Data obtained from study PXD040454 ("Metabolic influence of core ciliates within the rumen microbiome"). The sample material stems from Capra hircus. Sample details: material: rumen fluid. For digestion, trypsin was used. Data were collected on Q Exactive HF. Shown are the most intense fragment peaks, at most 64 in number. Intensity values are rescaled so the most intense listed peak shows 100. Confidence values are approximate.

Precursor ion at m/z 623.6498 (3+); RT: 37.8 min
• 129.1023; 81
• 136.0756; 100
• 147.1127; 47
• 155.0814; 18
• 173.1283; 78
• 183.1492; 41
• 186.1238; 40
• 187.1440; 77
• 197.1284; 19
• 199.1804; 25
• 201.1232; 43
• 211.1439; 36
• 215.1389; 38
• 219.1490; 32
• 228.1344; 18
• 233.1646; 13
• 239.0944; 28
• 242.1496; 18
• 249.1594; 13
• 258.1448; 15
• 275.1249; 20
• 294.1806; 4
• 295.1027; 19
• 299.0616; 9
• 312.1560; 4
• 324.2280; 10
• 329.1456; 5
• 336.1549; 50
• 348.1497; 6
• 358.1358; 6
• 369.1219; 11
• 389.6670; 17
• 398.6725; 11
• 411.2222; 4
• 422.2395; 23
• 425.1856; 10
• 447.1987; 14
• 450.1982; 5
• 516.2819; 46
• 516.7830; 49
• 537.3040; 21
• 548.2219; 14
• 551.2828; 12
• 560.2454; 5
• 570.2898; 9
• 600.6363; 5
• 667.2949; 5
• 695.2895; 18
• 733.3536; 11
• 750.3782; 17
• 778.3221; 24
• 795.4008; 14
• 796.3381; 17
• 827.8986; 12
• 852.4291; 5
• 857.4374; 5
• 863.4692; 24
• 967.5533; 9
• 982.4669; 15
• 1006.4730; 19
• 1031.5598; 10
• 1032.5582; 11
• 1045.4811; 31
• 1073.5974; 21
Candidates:
1. HHGSEFTPLLQAEFQK [99%]
PTMs: none; Calculated monoisotopic mass: 1867.9217 Da; Error: +3.1 ppm; Intensity explained: 32%; Bonds covered: 10 of 15; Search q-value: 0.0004; Neutral mass: 1867.928 Da; Residues whose order the peaks leave open: G3-E5, Q11-A12, F14-Q15
Fragment ions: y1-18 (129.1023); y1 (147.1127); y2-17 (258.1448); b2 (275.1249); internal PLL (324.2280); internal QAE (329.1456); b6(2+) (348.1497); b7-18(2+) (389.6670); b7(2+) (398.6725); y3 (422.2395); b8(2+) (447.1987); y9(2+) (537.3040); b5 (548.2219); y4 (551.2828); a6 (667.2949); b6 (695.2895); y6-17 (733.3536); y6 (750.3782); b7-18 (778.3221); b7 (796.3381); y15-18(2+) (857.4374); y7 (863.4692); b9 (1006.4730); y9 (1073.5974)